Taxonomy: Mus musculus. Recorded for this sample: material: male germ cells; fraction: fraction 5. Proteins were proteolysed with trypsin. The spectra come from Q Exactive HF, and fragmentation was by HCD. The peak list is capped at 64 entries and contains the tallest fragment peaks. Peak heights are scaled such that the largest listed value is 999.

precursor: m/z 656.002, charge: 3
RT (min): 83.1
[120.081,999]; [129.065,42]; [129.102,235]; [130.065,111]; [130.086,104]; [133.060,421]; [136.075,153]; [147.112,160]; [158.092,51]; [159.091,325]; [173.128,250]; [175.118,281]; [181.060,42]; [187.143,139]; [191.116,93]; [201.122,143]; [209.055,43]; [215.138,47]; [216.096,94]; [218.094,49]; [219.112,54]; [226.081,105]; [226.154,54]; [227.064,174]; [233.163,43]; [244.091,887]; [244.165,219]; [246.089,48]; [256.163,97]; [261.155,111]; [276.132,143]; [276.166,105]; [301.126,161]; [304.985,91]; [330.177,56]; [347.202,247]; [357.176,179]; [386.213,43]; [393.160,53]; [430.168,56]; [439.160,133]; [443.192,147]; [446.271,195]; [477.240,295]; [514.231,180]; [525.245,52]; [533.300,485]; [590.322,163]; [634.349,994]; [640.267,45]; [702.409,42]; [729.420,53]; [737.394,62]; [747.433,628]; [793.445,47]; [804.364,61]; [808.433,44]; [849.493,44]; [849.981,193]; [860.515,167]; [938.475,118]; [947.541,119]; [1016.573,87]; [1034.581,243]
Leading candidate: DQLGGWFQSSLLTSVATR - firm, 99%
Molecular formula: C87H136N24O28 | Calculated monoisotopic mass: 1964.9956 Da | Intensity explained: 66% | Cleavages seen: 13 of 17 | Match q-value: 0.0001 | Residues the ladder does not order: D1-Q2, G4-F7
Peak labels: 175.118 is y1+ | 276.166 is y2+ | 347.202 is y3+ | 446.271 is y4+ | 533.300 is y5+ | 634.349 is y6+ | 747.433 is y7+ | 860.515 is y8+ | 947.541 is y9+ | 1034.581 is y10+ | 244.091 is b2+ | 357.176 is b3+ | 804.364 is b7+ | 158.092 is y1-NH3+ | 330.177 is y3-NH3+ | 729.420 is y7-H2O+ | 1016.573 is y10-H2O+ | 226.081 is b2-H2O+ | 227.064 is b2-NH3+ | 640.267 is b6-NH3+ | 216.096 is a2+ | 173.128 is int. SL-CO | 187.143 is int. LT-CO | 201.122 is int. SL | 215.138 is int. LT | 276.132 is int. FQ | 301.126 is int. GGW | 120.081 is immonium F | 159.091 is immonium W